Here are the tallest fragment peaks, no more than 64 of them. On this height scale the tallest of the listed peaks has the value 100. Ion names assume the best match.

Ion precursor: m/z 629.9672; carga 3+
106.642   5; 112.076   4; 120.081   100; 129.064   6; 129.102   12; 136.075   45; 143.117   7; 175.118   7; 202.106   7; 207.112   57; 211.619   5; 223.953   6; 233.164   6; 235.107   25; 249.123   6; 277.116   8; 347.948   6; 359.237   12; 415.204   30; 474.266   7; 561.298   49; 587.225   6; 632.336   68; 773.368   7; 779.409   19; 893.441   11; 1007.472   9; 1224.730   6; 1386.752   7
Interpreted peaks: 120.081 (immonium F), 136.075 (immonium Y), 175.118 (y1), 207.112 (a2), 235.107 (b2), 249.123 (internal-FE-CO), 277.116 (internal-FE), 359.237 (y3), 474.266 (y4), 561.298 (y5), 632.336 (y6), 779.409 (y7), 893.441 (y8), 1007.472 (y9)
Sequence: AYFEEQINNFASDALR (confident)
Elemental formula: C84H122N22O28; Calculated monoisotopic mass: 1886.8799 Da; Mass error: -0.1 ppm; Intensity explained: 78%; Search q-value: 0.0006; Source protein: Calcium-transporting ATPase PAT1 (patA, P54678); Precursor neutral mass: 1886.880 Da; Residues whose order the peaks leave open: A1-Y2, F3-I7, A14-L15

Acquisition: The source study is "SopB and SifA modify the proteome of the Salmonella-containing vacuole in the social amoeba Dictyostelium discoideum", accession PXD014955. Species listed for the study: Dictyostelium discoideum and Salmonella enterica subsp. enterica serovar Typhimurium str. 14028S. Sample conditions: fraction: gel slice 2. Protein digestion was performed with trypsin. The spectra come from Q Exactive, and fragmentation was by HCD.